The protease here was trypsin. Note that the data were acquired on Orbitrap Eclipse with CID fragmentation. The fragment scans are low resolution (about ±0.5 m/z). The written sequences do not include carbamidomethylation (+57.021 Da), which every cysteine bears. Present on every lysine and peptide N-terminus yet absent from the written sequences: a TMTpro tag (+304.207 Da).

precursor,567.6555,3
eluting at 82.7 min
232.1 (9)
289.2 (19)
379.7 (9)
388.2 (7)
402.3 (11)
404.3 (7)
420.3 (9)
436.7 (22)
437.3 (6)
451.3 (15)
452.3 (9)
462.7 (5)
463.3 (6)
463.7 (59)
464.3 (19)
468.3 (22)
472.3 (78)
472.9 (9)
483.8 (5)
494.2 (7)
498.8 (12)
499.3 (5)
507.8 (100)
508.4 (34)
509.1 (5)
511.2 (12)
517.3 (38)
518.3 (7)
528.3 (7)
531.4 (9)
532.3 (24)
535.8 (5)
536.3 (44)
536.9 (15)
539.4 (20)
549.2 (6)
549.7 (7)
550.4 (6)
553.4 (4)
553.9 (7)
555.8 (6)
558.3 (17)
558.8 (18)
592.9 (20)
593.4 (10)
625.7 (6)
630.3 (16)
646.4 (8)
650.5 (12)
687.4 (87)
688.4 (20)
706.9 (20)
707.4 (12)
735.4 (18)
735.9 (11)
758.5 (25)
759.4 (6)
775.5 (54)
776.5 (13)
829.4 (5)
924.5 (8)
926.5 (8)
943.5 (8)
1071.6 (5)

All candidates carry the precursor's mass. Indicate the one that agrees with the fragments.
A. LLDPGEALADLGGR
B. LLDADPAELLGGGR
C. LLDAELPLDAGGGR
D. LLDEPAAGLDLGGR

Candidate D, LLDEPAAGLDLGGR.

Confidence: 99%
Peaks accounted for:
- y2, 232.1
- y3, 289.2
- y8++, 379.7
- y4, 402.3
- y10++, 463.7
- b6++, 472.3
- y5-H2O, 499.3
- b7++, 507.8
- y5, 517.3
- y5 isotope, 518.3
- y11++, 528.3
- b2, 531.4
- b8++, 536.3
- b9++, 592.9
- y6, 630.3
- b3, 646.4
- b10++, 650.5
- y7, 687.4
- y7 isotope, 688.4
- b11++, 706.9
- b12++, 735.4
- y8, 758.5
- y8 isotope, 759.4
- b4, 775.5
- b4 isotope, 776.5
- y9, 829.4
- y10, 926.5
- b6, 943.5
- b8, 1071.6